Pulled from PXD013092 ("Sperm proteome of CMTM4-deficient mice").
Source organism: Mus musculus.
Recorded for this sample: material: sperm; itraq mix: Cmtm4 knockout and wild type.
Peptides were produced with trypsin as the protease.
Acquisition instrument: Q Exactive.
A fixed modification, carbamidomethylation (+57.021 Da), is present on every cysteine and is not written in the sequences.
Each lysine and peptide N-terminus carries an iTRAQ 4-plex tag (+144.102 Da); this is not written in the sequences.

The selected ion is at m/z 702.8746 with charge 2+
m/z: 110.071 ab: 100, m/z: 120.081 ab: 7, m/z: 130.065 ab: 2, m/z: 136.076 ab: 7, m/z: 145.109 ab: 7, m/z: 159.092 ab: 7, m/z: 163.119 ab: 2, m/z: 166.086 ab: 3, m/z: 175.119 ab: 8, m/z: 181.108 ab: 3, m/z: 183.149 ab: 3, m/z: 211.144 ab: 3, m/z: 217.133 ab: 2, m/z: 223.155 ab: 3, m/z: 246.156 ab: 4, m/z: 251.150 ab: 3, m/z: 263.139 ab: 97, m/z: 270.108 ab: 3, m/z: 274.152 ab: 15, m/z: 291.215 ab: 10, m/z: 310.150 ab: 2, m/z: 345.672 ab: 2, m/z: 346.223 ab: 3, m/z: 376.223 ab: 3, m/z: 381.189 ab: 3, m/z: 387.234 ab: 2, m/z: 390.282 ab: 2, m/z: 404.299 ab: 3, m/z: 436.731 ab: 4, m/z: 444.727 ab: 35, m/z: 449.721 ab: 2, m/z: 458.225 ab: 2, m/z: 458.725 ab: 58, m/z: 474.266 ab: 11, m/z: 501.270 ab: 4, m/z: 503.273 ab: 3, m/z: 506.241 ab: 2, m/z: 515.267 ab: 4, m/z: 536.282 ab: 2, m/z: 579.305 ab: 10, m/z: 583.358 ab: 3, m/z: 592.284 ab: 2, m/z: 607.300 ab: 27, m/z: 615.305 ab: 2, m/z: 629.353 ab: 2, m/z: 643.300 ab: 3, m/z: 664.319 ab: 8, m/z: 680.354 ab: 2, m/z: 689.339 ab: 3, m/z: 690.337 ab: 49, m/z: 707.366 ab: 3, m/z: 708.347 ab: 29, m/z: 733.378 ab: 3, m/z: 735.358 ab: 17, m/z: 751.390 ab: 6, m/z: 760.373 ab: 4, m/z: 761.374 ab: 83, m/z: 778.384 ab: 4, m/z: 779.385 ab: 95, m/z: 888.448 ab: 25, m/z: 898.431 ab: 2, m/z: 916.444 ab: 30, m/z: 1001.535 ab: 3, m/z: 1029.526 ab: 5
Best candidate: EWFTAHIIPF (prob. 0.99)
Modified residues: only the fixed ones
Formula: C68[13C]3H97N14[15N]O15
Monoisotopic mass: 1403.7360 Da
Bonds covered: 8 of 9
Taxon: Mus musculus
Termini: one end was not made by the enzyme
Ions assigned: imm H at 110.071; imm F at 120.081; tag ion at 145.109; imm W at 159.092; y1 at 166.086; IP-CO internal at 183.149; IP internal at 211.144; HI-CO internal at 223.155; a1 at 246.156; HI internal at 251.150; y2 at 263.139; b1 at 274.152; TAH internal at 310.150; y3 at 376.223; b6-H2O^2 at 449.721; b6^2 at 458.725; WFTA internal at 506.241; b7^2 at 515.267; a3 at 579.305; b3 at 607.300; a4 at 680.354; b4-H2O at 690.337; b4 at 708.347; a5 at 751.390; b5-H2O at 761.374; b5 at 779.385; a6 at 888.448; b6-H2O at 898.431; b6 at 916.444; a7 at 1001.535; b7 at 1029.526